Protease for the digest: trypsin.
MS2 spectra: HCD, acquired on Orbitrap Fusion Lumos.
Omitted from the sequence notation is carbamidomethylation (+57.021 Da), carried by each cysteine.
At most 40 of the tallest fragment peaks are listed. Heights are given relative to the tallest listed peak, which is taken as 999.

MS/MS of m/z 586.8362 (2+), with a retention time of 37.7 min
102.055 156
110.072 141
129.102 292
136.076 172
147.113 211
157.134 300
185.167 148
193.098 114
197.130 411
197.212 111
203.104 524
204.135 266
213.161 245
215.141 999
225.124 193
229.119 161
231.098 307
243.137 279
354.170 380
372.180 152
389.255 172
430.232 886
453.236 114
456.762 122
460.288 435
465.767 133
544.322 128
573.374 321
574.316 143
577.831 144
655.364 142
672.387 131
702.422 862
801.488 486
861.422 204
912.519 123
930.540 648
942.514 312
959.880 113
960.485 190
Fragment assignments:
a1: 102.055
y1-H2O: 129.102
y1: 147.113
a2: 215.141
b2-H2O: 225.124
EV internal: 229.119
b2: 243.137
b3-H2O: 354.170
b3: 372.180
y3: 389.255
b4-H2O: 453.236
y8-H2O 2+: 456.762
y4: 460.288
y8 2+: 465.767
y5: 573.374
precursor-H2O 2+: 577.831
y6: 702.422
y7: 801.488
y8-H2O: 912.519
y8: 930.540
Interpretation: EIEVEIANKK
Est. probability: 99%
Theoretical neutral mass: 1171.6449 Da; Intensity explained: 56%; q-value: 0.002